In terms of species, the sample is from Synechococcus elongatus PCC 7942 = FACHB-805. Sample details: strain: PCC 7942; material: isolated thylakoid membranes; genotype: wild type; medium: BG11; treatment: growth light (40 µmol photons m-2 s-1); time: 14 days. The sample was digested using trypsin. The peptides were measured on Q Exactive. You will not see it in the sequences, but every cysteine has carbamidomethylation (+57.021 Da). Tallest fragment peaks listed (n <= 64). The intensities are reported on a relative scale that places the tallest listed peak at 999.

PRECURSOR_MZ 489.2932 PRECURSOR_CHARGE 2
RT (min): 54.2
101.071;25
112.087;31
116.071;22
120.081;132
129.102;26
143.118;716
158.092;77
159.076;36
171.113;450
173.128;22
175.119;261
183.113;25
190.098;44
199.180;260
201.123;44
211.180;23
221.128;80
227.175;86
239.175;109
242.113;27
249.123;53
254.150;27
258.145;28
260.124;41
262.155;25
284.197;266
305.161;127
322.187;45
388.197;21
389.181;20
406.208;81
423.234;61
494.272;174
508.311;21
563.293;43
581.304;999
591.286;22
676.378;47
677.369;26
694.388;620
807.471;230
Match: GLLLSATFR, 99%
Modifications: none
Mass error: +1.3 ppm
Intensity explained: 92%
Bonds covered: 7 of 8
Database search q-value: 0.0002
Precursor neutral mass: 976.572 Da
Order taken from the database: G1-L2
Fragment matches: y(1) 175.119, y(2) 322.187, y(3) 423.234, y(4) 494.272, y(5) 581.304, y(6) 694.388, y(7) 807.471, b(2) 171.113, b(3) 284.197, y(1)-17 158.092, y(2)-17 305.161, y(3)-17 406.208, y(5)-18 563.293, y(6)-18 676.378, a(2) 143.118, internal-SA 159.076, internal-LS-28 173.128, internal-LS-18 183.113, internal-LL-28 199.180, internal-LS 201.123, internal-TF-28 221.128, internal-LL 227.175, internal-SAT-18 242.113, internal-TF 249.123, internal-SAT 260.124, imm R-17 112.087, imm F 120.081